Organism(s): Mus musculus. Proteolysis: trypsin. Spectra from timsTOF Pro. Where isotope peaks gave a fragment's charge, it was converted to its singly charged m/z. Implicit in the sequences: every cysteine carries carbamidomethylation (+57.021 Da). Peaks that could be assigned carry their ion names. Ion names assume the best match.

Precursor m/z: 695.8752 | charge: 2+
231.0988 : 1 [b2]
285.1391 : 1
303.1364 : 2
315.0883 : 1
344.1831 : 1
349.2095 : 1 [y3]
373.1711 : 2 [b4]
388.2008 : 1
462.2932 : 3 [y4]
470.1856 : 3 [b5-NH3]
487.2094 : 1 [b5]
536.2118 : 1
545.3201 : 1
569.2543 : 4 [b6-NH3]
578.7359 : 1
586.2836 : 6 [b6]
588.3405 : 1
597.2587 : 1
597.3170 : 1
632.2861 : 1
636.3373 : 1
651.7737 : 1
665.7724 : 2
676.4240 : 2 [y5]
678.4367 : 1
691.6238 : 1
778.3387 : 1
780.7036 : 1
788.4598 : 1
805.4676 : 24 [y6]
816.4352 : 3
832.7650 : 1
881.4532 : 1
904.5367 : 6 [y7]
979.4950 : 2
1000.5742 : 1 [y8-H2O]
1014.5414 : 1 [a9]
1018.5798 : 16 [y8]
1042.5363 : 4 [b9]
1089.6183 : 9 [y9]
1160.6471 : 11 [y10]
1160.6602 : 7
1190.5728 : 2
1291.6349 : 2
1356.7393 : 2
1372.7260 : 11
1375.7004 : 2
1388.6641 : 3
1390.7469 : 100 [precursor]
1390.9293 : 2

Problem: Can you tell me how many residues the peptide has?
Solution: 12 residues long.

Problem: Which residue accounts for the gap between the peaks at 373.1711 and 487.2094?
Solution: The spacing comes out at 114.0383. That corresponds to asparagine (N), residue mass 114.0429.

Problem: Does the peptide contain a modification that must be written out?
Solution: Yes, it is modified: hydroxyisobutyrylation on K8.

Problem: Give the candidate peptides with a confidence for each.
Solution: TEAANVEK(hib)ITTK
Chance of being right: 0.90

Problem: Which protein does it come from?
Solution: Regulator of nonsense transcripts 1 (Upf1, Q9EPU0), residues 774 to 785.